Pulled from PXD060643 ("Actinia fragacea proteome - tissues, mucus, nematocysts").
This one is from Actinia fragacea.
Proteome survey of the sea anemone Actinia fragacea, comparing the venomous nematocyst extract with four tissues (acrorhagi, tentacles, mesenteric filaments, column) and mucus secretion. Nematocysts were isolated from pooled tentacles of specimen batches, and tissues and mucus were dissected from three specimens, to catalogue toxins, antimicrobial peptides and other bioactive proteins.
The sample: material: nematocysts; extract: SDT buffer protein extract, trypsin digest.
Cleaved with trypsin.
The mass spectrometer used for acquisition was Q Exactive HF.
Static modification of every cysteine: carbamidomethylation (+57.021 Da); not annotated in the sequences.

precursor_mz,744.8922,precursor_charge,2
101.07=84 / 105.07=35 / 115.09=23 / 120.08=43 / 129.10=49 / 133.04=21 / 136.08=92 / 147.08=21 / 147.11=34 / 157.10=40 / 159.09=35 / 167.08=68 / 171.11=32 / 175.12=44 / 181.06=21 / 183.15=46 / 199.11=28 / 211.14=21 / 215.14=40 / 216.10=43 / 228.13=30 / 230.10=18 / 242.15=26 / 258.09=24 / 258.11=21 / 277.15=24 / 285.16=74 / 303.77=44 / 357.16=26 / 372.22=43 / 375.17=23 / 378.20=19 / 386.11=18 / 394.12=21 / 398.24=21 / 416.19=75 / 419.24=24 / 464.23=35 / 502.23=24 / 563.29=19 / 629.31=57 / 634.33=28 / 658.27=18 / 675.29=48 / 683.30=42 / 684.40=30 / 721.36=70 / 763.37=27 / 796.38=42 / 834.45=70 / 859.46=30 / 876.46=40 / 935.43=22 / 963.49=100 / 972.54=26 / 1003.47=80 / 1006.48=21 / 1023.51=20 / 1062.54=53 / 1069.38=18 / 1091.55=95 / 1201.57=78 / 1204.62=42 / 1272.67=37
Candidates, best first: {"GVQLQELSAVAMSR": "confident"}
Modifications: none
Formula: C62H109N19O21S
Calculated monoisotopic mass: 1487.7766 Da
Error: -4.5 ppm
Share of listed intensity explained: 32%
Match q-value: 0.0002
Protein match: Vacuolar protein sorting-associated protein 13A-like (LOC116294988, A0A6P8HSY8)
Observed mass: 1487.770 Da
Ion assignments:
101.07=84 "Q immonium" / 105.07=35 "?" / 115.09=23 "?" / 120.08=43 "?" / 129.10=49 "a2" / 133.04=21 "?" / 136.08=92 "?" / 147.08=21 "?" / 147.11=34 "?" / 157.10=40 "b2" / 159.09=35 "?" / 167.08=68 "?" / 171.11=32 "?" / 175.12=44 "y1" / 181.06=21 "?" / 183.15=46 "?" / 199.11=28 "?" / 211.14=21 "?" / 215.14=40 "?" / 216.10=43 "?" / 228.13=30 "?" / 230.10=18 "?" / 242.15=26 "internal AVA" / 258.09=24 "?" / 258.11=21 "?" / 277.15=24 "?" / 285.16=74 "b3" / 303.77=44 "?" / 357.16=26 "?" / 372.22=43 "?" / 375.17=23 "?" / 378.20=19 "?" / 386.11=18 "?" / 394.12=21 "?" / 398.24=21 "b4" / 416.19=75 "?" / 419.24=24 "?" / 464.23=35 "y4" / 502.23=24 "?" / 563.29=19 "y5" / 629.31=57 "?" / 634.33=28 "y6" / 658.27=18 "?" / 675.29=48 "?" / 683.30=42 "?" / 684.40=30 "?" / 721.36=70 "y7" / 763.37=27 "?" / 796.38=42 "?" / 834.45=70 "y8" / 859.46=30 "?" / 876.46=40 "?" / 935.43=22 "?" / 963.49=100 "y9" / 972.54=26 "?" / 1003.47=80 "?" / 1006.48=21 "?" / 1023.51=20 "?" / 1062.54=53 "?" / 1069.38=18 "?" / 1091.55=95 "y10" / 1201.57=78 "?" / 1204.62=42 "y11" / 1272.67=37 "?"